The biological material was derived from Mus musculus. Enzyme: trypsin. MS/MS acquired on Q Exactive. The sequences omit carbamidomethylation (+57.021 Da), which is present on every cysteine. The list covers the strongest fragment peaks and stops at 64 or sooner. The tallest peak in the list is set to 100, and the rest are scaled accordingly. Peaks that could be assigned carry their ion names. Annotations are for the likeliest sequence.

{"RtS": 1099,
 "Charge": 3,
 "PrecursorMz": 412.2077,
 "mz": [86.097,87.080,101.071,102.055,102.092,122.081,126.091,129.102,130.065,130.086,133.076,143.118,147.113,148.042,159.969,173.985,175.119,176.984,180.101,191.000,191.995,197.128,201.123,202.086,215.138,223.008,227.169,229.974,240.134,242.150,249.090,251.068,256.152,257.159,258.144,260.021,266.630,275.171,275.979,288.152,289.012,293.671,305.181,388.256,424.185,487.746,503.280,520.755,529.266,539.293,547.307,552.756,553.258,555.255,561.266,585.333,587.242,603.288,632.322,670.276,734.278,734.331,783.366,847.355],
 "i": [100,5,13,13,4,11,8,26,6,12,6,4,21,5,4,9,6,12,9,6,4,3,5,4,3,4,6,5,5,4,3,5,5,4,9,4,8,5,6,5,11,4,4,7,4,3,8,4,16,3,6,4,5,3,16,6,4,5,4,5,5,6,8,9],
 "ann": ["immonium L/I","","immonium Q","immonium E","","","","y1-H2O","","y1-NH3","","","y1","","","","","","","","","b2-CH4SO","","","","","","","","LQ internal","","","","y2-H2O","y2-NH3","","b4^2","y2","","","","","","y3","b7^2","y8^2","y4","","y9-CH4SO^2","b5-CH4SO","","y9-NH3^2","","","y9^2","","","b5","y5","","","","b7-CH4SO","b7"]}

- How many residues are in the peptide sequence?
  Its length is 10 residues.

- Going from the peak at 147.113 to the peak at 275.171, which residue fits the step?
  The gap amounts to 128.058; the matching residue is glutamine (Q) at residue mass 128.059.

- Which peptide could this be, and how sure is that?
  {"LM[+15.9949]RDAEDLQK": "very strong, 99%"}